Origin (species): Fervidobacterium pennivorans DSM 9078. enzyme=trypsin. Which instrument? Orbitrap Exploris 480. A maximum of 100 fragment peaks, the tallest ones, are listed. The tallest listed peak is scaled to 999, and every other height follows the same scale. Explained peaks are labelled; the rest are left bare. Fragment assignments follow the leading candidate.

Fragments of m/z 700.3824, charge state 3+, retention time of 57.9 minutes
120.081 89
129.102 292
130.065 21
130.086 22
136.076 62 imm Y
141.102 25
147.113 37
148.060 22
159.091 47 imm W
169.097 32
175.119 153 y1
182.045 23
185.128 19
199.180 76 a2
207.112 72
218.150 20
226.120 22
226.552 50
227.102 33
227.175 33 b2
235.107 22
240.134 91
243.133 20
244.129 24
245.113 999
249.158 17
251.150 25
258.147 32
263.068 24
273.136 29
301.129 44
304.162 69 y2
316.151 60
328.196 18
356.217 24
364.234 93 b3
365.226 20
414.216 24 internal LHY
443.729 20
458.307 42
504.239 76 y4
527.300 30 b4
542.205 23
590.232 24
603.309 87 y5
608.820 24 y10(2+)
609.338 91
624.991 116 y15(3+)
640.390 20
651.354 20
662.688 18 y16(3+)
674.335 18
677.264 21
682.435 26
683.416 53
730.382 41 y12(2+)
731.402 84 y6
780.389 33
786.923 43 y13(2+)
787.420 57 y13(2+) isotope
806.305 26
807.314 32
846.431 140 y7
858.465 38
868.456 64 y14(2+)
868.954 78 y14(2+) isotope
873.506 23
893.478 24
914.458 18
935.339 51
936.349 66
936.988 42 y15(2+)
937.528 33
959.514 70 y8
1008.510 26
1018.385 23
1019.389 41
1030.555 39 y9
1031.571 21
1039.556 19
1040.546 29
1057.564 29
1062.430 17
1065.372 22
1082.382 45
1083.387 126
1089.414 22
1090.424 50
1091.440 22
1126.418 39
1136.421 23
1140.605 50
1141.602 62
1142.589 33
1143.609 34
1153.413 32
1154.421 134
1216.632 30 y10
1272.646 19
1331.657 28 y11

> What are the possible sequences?
ILHYIKDWAIDKVAEER
Posterior probability: 0.99